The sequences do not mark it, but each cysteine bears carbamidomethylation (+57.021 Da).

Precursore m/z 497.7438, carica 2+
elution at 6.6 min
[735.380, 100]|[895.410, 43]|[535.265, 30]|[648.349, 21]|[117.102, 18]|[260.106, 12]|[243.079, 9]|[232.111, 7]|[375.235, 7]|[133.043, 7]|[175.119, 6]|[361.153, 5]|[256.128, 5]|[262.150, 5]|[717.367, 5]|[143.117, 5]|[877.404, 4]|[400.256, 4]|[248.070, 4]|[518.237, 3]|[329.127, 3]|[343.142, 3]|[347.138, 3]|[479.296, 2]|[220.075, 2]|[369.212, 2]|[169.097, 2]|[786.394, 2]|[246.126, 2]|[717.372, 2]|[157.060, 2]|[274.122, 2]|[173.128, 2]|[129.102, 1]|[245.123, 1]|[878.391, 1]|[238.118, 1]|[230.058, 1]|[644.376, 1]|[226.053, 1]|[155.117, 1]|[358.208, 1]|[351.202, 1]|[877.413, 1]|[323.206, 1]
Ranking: {"VCSICLSR": 0.99}
Molecular formula: C39H71N13O13S2
Theoretical neutral mass: 993.4736 Da
Share of listed intensity explained: 81%
Backbone bonds with an ion: 7 of 7
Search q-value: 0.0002
Measured neutral mass: 993.473 Da
Order taken from the database: none
Labelled peaks:
[735.380, 100] = y6|[895.410, 43] = y7|[535.265, 30] = y4|[648.349, 21] = y5|[117.102, 18] = ?|[260.106, 12] = b2|[243.079, 9] = ?|[232.111, 7] = a2|[375.235, 7] = y3|[133.043, 7] = imm C(cam)|[175.119, 6] = y1|[361.153, 5] = CSI internal|[256.128, 5] = ?|[262.150, 5] = y2|[717.367, 5] = ?|[143.117, 5] = ?|[877.404, 4] = y7-H2O|[400.256, 4] = ?|[248.070, 4] = CS internal|[518.237, 3] = y4-NH3|[329.127, 3] = b3-H2O|[343.142, 3] = CSI-H2O internal|[347.138, 3] = b3|[479.296, 2] = ?|[220.075, 2] = CS-CO internal|[369.212, 2] = ?|[169.097, 2] = ?|[786.394, 2] = ?|[246.126, 2] = IC-CO internal|[717.372, 2] = y6-H2O|[157.060, 2] = ?|[274.122, 2] = IC internal|[173.128, 2] = ?|[129.102, 1] = ?|[245.123, 1] = y2-NH3|[878.391, 1] = y7-NH3|[238.118, 1] = ?|[230.058, 1] = CS-H2O internal|[644.376, 1] = ?|[226.053, 1] = ?|[155.117, 1] = ?|[358.208, 1] = y3-NH3|[351.202, 1] = ?|[877.413, 1] = ?|[323.206, 1] = ?

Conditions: Digested with trypsin. Which instrument? Orbitrap Fusion Lumos.